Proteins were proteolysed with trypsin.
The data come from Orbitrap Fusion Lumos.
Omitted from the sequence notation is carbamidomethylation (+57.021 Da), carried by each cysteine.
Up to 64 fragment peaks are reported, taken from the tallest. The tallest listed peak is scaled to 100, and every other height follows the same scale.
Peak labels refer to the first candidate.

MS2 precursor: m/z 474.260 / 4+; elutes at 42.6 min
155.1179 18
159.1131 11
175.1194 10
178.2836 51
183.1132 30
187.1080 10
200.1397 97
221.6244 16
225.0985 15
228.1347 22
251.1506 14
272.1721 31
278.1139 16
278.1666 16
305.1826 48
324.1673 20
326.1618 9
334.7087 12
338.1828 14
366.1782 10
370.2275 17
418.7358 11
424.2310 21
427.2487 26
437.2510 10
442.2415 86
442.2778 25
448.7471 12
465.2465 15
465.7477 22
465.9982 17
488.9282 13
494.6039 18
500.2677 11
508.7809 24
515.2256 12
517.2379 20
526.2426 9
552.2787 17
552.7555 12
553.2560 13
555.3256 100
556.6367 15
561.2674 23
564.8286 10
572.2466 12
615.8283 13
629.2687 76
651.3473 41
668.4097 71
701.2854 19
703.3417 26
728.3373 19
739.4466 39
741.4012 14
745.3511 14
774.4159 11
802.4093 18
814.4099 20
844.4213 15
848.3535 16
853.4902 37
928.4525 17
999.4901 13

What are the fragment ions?
internal SV-CO (159.11), internal SV (187.11), a2 (200.14), y4++ (221.62), internal HS (225.10), b2 (228.13), internal HI (251.15), internal YN (278.11), y5++ (278.17), y3 (305.18), internal SVH (324.17), y6++ (334.71), internal IHS (338.18), internal HID (366.18), y7++ (370.23), y8-NH3++ (418.74), y4-H2O (424.23), y8++ (427.25), internal LSVH (437.25), y4 (442.24), internal VHID (465.25), y9-NH3++ (500.27), y9++ (508.78), y5 (555.33), y11++ (615.83), y6 (668.41), y7 (739.45), y8 (853.49)

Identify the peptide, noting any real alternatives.
NLSVHIDVYNALIHSAK (prob. 0.99)

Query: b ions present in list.
b2.

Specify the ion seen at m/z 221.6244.
The ion observed at m/z 221.6244 is y4++. It represents the last 4 residues (HSAK), charge 2+.

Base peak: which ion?
Assignment for m/z 555.3256: y5, i.e. the last 5 residues (IHSAK), charge 1+.